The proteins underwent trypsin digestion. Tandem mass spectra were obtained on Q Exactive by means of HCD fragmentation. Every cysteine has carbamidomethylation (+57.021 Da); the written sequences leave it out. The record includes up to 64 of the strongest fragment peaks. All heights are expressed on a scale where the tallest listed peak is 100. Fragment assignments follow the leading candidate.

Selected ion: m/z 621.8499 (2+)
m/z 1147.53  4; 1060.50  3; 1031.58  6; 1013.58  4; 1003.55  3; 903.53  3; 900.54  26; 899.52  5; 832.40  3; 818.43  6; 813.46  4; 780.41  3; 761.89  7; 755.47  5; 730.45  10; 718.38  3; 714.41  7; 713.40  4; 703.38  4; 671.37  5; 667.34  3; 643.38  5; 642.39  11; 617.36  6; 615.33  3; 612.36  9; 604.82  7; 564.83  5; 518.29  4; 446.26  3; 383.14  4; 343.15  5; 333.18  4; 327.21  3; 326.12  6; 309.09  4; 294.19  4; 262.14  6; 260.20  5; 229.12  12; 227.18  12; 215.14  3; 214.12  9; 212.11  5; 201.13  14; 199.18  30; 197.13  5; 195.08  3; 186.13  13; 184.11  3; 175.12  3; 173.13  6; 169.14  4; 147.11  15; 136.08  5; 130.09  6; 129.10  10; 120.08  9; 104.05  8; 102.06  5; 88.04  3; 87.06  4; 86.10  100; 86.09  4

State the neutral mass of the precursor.
1241.685 Da, calculated as (m/z − 1.00728) × 2.

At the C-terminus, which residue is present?
K (lysine).

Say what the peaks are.
147.11 is y1 +K; 260.20 is y2 +L; 518.29 is y4 +EE; 617.36 is y5 +V; 730.45 is y6 +L; 900.54 is y8 +GL; 1031.58 is y9 +M; 564.83 is y10++ +P; 212.11 is b2 +NP; 343.15 is b3 +M; 129.10 is y1-H2O; 130.09 is y1-NH3; 713.40 is y6-NH3; 1013.58 is y9-H2O; 195.08 is b2-NH3; 326.12 is b3-NH3; 383.14 is b4-NH3; 87.06 is a1; 184.11 is a2; 199.18 is internal LL-CO; 201.13 is internal VE-CO; 227.18 is internal LL; 229.12 is internal VE; 86.10 is imm(L/I); 102.06 is imm(E); 104.05 is imm(M)

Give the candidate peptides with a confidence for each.
NPMGLLVEELK
Estimated probability: 0.99

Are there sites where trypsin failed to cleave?
No.